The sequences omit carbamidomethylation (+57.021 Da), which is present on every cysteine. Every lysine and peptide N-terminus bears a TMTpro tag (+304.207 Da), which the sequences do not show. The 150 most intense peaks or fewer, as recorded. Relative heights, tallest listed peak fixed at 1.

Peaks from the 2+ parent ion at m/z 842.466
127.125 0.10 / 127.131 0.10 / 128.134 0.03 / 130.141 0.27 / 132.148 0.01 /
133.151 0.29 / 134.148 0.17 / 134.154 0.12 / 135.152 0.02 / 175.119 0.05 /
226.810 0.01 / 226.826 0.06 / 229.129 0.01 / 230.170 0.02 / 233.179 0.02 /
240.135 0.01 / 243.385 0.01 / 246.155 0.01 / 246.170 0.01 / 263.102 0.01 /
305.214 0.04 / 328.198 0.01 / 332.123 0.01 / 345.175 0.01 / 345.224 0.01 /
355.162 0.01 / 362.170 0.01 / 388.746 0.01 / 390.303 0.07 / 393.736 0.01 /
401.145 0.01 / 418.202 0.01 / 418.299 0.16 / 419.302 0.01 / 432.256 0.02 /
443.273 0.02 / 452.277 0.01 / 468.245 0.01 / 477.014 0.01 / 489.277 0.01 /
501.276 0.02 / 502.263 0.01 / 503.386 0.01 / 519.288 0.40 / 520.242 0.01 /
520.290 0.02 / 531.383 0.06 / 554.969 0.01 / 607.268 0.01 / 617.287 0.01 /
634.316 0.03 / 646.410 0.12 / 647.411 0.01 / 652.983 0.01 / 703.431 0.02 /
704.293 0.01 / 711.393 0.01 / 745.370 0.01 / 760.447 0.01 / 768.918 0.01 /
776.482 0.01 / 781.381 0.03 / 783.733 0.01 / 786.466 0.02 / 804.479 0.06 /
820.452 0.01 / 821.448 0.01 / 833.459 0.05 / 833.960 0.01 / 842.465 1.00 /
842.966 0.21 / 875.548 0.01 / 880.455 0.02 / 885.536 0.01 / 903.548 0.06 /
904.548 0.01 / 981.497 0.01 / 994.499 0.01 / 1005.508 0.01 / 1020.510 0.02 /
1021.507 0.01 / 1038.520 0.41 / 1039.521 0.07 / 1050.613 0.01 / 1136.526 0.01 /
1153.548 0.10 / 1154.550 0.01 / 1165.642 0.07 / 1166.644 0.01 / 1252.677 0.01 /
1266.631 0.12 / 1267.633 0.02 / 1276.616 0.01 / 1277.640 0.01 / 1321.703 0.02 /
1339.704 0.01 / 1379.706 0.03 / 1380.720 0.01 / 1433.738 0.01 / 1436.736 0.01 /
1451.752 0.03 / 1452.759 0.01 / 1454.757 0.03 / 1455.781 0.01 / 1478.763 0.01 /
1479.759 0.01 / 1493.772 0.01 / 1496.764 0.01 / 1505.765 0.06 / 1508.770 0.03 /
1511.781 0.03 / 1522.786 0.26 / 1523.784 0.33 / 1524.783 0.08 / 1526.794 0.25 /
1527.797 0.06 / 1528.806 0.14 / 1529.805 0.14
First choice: LIDGTVFDSSVAR
Match confidence: near certain, 99%
Not ruled out: nothing close
Calculated monoisotopic mass: 1682.9164 Da
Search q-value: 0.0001
Observed mass: 1682.917 Da
Order not fixed by the main ion series: none
Peaks accounted for: reporter ion 127.125; reporter ion 127.131; reporter ion 128.134; reporter ion 130.141; reporter ion 132.148; reporter ion 133.151; reporter ion 134.148; reporter ion 134.154; reporter ion 135.152; y1 175.119; y2-NH3 229.129; y2 246.155; int FD 263.102; intact tag 305.214; y3-NH3 328.198; int SSVA 345.175; y3 345.224; int VFD 362.170; a1 390.303; b1 418.299; b1 13C 419.302; y4 432.256; y5-H2O 501.276; y5-NH3 502.263; a2 503.386; y5 519.288; y5 13C 520.290; b2 531.383; y6-NH3 617.287; y6 634.316; b3 646.410; b3 13C 647.411; b4 703.431; a5 776.482; y7 781.381; b5-H2O 786.466; b5 804.479; precursor-H2O(2+) 833.459; precursor-H2O(2+) 13C 833.960; precursor(2+) 842.465; precursor(2+) 13C 842.966; a6 875.548; y8 880.455; b6-H2O 885.536; b6 903.548; b6 13C 904.548; y9 981.497; y10-H2O 1020.510; y10-H2O 13C 1021.507; y10 1038.520; y10 13C 1039.521; b7 1050.613; y11-NH3 1136.526; y11 1153.548; y11 13C 1154.550; b8 1165.642; b8 13C 1166.644; b9 1252.677; y12 1266.631; y12 13C 1267.633; b10-H2O 1321.703; b10 1339.704

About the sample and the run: The proteins had been digested by trypsin. The instrument was Orbitrap Fusion Lumos.